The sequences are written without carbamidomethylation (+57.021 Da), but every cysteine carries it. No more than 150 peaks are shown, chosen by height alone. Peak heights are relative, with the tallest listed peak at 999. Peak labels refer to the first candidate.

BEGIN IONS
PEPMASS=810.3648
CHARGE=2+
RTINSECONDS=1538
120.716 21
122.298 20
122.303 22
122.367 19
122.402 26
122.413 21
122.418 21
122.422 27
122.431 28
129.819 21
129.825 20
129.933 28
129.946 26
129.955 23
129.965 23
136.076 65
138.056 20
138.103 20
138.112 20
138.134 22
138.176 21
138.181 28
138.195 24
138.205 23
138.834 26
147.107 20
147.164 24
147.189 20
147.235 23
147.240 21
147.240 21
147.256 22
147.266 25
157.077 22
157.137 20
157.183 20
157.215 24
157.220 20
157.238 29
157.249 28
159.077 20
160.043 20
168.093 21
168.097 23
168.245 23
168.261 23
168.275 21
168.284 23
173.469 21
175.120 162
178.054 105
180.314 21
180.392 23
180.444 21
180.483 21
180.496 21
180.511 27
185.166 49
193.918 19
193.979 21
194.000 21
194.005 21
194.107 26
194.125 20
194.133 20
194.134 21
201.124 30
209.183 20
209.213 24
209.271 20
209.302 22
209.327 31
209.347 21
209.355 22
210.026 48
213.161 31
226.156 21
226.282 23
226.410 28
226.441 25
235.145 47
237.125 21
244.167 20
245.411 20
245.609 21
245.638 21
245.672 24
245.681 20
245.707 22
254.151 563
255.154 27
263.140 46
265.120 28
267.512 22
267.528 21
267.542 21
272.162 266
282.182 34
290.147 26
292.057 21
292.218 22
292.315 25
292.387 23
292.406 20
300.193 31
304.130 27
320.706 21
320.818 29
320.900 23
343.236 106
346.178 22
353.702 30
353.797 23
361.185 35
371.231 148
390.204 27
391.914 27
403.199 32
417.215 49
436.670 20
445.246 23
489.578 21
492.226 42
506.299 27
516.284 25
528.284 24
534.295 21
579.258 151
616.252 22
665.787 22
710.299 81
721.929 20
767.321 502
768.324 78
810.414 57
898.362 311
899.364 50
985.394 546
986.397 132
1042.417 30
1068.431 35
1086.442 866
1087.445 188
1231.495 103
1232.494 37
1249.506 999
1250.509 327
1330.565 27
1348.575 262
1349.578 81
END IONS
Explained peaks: 175.120 -> y1, 290.147 -> y2, 361.185 -> y3, 492.226 -> y4, 579.258 -> y5, 710.299 -> y6, 767.321 -> y7, 898.362 -> y8, 985.394 -> y9, 1086.442 -> y10, 1249.506 -> y11, 1348.575 -> y12, 159.077 -> b2, 272.162 -> b3, 371.231 -> b4, 534.295 -> b5, 1068.431 -> y10-H2O, 1231.495 -> y11-H2O, 616.252 -> y11-H2O^2, 665.787 -> y12-H2O^2, 254.151 -> b3-H2O, 516.284 -> b5-H2O, 244.167 -> a3, 343.236 -> a4, 506.299 -> a5, 185.166 -> int IV-CO, 201.124 -> int SI, 213.161 -> int IV, 235.145 -> int VY-CO, 237.125 -> int YT-CO, 263.140 -> int VY, 265.120 -> int YT, 282.182 -> int SIV-H2O, 300.193 -> int SIV, 136.076 -> immonium Y, 255.154 -> b3-H2O 13C, 768.324 -> y7 13C, 899.364 -> y8 13C, 986.397 -> y9 13C, 1087.445 -> y10 13C, 1232.494 -> y11-H2O 13C, 1250.509 -> y11 13C, 1349.578 -> y12 13C
Top candidate: ASIVYTSMGMSMADR (confident)
Mods: none
Chemical formula: C66H110N18O23S3
Calculated monoisotopic mass: 1618.7153 Da
Matched intensity: 72%
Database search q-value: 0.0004

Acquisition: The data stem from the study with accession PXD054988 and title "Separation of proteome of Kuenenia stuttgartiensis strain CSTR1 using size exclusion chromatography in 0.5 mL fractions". Sample origin: Candidatus Kuenenia stuttgartensis. Sample details: run type: fraction series; strain: CSTR1; material: cell extract; extract: size exclusion fraction F4 (0.5 mL); fraction: F4. Proteins were cut into peptides with trypsin. Acquisition details: instrument Orbitrap Fusion, fragmentation HCD.